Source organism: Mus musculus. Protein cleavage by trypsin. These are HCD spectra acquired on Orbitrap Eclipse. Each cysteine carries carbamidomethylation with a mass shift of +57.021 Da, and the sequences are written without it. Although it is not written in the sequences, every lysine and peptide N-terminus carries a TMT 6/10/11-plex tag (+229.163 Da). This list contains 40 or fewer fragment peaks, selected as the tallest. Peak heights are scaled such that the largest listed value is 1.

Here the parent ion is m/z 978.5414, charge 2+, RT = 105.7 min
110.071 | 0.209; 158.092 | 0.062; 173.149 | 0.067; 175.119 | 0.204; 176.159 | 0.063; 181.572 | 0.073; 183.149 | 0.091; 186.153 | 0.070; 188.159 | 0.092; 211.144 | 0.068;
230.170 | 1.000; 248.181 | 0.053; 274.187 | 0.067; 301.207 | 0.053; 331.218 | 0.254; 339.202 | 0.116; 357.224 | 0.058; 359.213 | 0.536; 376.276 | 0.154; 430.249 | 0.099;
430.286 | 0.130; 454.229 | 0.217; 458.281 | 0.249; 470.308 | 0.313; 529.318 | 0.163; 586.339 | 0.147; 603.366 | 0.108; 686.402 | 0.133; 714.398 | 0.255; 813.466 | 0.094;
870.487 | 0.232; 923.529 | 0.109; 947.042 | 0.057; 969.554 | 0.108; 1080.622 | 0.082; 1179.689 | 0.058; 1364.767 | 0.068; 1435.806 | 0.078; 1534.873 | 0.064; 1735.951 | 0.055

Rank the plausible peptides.
EVAGQVGVPLQDLM(ox)VR (0.99)

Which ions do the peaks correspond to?
158.092 y1-NH3+; 175.119 y1+; 183.149 PL-CO internal; 211.144 PL internal; 230.170 tag ion; 274.187 y2+; 331.218 a1+; 339.202 PLQ internal; 357.224 y3-CH4SO+; 359.213 b1+; 430.286 a2+; 454.229 PLQD internal; 458.281 b2+; 470.308 y4-CH4SO+; 529.318 b3+; 586.339 b4+; 686.402 a5+; 714.398 b5+; 813.466 b6+; 870.487 b7+; 923.529 y8-CH4SO+; 969.554 b8+; 1179.689 b10+